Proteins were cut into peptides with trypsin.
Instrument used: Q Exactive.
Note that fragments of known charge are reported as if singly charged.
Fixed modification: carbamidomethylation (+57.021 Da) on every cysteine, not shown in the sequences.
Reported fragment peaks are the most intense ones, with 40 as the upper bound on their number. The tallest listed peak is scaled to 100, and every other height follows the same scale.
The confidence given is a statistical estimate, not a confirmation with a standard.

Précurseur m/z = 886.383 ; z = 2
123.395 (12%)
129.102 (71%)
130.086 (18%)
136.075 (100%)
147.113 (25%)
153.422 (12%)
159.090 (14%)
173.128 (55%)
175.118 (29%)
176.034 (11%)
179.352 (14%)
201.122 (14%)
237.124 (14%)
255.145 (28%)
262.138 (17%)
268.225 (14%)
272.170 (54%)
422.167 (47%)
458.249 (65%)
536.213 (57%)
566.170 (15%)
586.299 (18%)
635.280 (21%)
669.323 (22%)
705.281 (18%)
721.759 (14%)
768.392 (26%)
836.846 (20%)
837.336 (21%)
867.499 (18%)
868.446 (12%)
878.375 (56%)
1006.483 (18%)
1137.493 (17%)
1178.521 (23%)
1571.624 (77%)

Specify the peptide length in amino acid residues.
15 residues long.

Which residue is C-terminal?
Lysine, symbol K.

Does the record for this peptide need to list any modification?
No reportable modification.

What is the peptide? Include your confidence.
VTYDDGDKGWVNCDK - 99%

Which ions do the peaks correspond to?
{"Y immonium": 136.075, "y_13+": 1571.624, "y_1-H2O+": 129.102, "y_4+": 536.213, "y_7+": 878.375, "a_2+": 173.128, "y_3+": 422.167, "y_1+": 147.113, "y_10+": 1178.521, "y_5+": 635.280, "y_14++": 836.846, "y_1-NH3+": 130.086, "y_8+": 1006.483, "b_10+": 1137.493, "y_2+": 262.138, "W immonium": 159.090, "b_2+": 201.122}

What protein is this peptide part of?
Tudor domain-containing protein (NEMVEDRAFT_v1g247841, A7SWQ8), residues 408 to 422; it is shared, with other genes numbering 1.